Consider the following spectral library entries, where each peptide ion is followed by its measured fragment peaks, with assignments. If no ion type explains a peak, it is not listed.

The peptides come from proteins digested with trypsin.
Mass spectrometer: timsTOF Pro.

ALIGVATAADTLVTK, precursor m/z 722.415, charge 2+
> 270.1791 : 10 (int IGV)
> 341.2144 : 20 (int IGVA)
> 355.2342 : 9 (b4)
> 525.3272 : 10 (b6)
> 561.3605 : 14 (y5)
> 621.3467 : 10 (y13-H2O^2)
> 626.3850 : 8 (b7)
> 630.3575 : 9 (y13^2)
> 747.4158 : 35 (y7)
> 818.4500 : 63 (y8)
> 919.4949 : 60 (y9)
> 972.5227 : 11 (y10-H2O)
> 990.5343 : 100 (y10)
> 1089.5901 : 24 (y11)
> 1146.6287 : 59 (y12)
Confidence: 99%